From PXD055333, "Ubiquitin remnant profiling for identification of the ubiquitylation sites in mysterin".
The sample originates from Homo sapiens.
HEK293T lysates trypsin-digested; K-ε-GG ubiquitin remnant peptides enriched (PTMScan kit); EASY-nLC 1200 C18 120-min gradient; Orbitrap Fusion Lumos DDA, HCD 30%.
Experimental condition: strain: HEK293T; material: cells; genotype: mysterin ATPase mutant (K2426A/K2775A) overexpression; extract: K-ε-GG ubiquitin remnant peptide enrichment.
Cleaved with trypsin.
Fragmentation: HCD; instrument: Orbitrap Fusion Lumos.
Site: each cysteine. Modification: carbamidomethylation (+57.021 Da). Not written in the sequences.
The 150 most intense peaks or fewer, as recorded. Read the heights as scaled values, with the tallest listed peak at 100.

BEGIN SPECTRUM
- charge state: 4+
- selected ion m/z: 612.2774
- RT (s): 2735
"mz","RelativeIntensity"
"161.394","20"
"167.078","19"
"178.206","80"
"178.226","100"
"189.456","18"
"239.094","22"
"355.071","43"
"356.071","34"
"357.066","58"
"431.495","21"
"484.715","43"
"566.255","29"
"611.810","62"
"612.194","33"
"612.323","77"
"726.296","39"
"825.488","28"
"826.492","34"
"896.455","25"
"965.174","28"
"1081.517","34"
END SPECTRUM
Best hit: EKSDEEEQQYVIK[GG]CGTCTK (confidence 0.60)
Neutral mass: 2445.080 Da
Marked peaks:
484.715 → y7++
566.255 → y5+
726.296 → y6+
1081.517 → y8+